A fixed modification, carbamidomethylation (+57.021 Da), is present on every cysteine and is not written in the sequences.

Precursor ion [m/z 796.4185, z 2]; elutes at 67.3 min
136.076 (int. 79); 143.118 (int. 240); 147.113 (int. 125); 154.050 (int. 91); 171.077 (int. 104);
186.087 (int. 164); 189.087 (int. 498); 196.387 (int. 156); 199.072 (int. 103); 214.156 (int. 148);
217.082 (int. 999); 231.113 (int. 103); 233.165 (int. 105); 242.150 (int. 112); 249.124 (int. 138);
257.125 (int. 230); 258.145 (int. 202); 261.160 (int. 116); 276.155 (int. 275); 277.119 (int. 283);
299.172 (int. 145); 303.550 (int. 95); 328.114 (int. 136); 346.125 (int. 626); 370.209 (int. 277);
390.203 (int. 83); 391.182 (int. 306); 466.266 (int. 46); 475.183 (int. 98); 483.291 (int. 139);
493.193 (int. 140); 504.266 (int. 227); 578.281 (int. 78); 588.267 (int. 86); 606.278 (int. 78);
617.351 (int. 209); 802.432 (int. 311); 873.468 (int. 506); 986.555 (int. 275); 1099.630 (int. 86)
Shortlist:
1. SEEFLIAGQLLDEK (99%)
PTMs: none; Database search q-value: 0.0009; Protein's organism: Equus caballus; Stretches of unproven order: S1-E2, G8-Q9
Explained peaks: 147.113 = y1 | 186.087 = int GQ | 189.087 = a2 | 199.072 = b2-H2O | 214.156 = int QL-CO | 217.082 = b2 | 233.165 = int FL-CO | 242.150 = int QL | 249.124 = int EF-CO | 257.125 = int AGQ | 258.145 = y2-H2O | 261.160 = int FL | 276.155 = y2 | 277.119 = int EF | 299.172 = int GQL | 328.114 = b3-H2O | 346.125 = b3 | 370.209 = int IAGQ | 390.203 = int EFL | 391.182 = y3 | 475.183 = b4-H2O | 493.193 = b4 | 504.266 = y4 | 578.281 = a5 | 588.267 = b5-H2O | 606.278 = b5 | 617.351 = y5 | 802.432 = y7 | 873.468 = y8 | 986.555 = y9 | 1099.630 = y10

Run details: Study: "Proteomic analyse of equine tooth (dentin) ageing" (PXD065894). Source organism: Equus caballus. Conditions of this sample: material: dentin. Protein digestion was performed with trypsin. The instrument was Q Exactive HF.